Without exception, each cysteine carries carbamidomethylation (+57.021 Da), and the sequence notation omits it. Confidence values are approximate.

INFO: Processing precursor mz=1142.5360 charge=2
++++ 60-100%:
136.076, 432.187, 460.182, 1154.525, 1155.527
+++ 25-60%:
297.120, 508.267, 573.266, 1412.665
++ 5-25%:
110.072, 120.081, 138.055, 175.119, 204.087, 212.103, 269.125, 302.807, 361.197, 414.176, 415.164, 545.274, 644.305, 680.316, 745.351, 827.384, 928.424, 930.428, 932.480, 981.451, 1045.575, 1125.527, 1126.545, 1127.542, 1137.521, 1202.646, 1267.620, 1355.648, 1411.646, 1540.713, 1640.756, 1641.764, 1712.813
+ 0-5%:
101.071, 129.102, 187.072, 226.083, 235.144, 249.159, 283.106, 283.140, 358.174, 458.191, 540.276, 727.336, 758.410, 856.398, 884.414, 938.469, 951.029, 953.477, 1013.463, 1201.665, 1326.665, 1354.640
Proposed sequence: [Gln->pyro-Glu]-QNAYIATQGSLPETFGDFWR [confident]
Modifications: cyclisation to pyroglutamate on the N-terminus
Elemental formula: C105H146N26O32
Calculated mass: 2283.0596 Da
Cleavages seen: 16 of 19
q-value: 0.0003
Order not shown by the fragments: Q1-N2, P12-E13, G16-D17
Fragment assignments: 175.119 [y1+] | 361.197 [y2+] | 508.267 [y3+] | 680.316 [y5+] | 827.384 [y6+] | 928.424 [y7+] | 1154.525 [y9+] | 1267.620 [y10+] | 1354.640 [y11+] | 1411.646 [y12+] | 1640.756 [y14+] | 856.398 [y15++] | 226.083 [b2+] | 297.120 [b3+] | 460.182 [b4+] | 573.266 [b5+] | 644.305 [b6+] | 745.351 [b7+] | 930.428 [b9+] | 727.336 [b7-H2O+] | 269.125 [a3+] | 432.187 [a4+] | 545.274 [a5+] | 358.174 [internal-ATQG] | 101.071 [Q immonium] | 120.081 [F immonium] | 136.076 [Y immonium] | 1155.527 [y9+ iso1] | 1355.648 [y11+ iso1] | 1641.764 [y14+ iso1]

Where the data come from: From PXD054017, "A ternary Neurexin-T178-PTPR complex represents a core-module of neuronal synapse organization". The study's record names Mus musculus and Rattus norvegicus. The proteins were cleaved with trypsin.